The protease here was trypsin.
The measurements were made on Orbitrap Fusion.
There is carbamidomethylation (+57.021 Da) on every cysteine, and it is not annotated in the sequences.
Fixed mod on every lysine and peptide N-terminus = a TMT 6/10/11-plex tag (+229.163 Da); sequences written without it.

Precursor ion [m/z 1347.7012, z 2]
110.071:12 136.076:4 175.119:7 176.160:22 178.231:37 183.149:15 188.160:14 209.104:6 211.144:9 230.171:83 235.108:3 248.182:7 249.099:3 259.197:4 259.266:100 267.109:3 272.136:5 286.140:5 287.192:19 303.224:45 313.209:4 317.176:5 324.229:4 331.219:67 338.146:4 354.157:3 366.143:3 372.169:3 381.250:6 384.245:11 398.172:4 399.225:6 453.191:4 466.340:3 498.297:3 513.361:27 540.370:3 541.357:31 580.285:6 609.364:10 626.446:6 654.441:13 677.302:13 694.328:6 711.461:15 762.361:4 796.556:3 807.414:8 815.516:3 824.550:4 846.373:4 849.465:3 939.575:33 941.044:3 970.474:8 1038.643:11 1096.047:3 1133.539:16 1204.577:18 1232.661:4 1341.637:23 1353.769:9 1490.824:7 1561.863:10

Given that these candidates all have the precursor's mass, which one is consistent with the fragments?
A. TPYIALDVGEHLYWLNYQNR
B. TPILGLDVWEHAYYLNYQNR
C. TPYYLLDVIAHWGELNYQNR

Choice B, TPILGLDVWEHAYYLNYQNR.

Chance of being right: 99%
Fragment annotation: 175.119 -> y1 +R | 580.285 -> y4 +YQN | 694.328 -> y5 +N | 807.414 -> y6 +L | 970.474 -> y7 +Y | 1133.539 -> y8 +Y | 1204.577 -> y9 +A | 1341.637 -> y10 +H | 331.219 -> b1 +T | 541.357 -> b3 +PI | 654.441 -> b4 +L | 711.461 -> b5 +G | 824.550 -> b6 +L | 939.575 -> b7 +D | 1038.643 -> b8 +V | 1353.769 -> b10 +WE | 1490.824 -> b11 +H | 1561.863 -> b12 +A | 272.136 -> y2-NH3 | 677.302 -> y5-NH3 | 303.224 -> a1 | 513.361 -> a3 | 626.446 -> a4 | 796.556 -> a6 | 183.149 -> int PI-CO | 209.104 -> int HA | 211.144 -> int PI | 235.108 -> int AY | 249.099 -> int EH-H2O | 267.109 -> int EH | 286.140 -> int GLD | 324.229 -> int PIL | 338.146 -> int EHA | 372.169 -> int HAY | 381.250 -> int PILG | 398.172 -> int AYY | 399.225 -> int LGLD | 453.191 -> int WEH | 609.364 -> int PILGLD | 110.071 -> H immonium | 136.076 -> Y immonium | 230.171 -> intact tag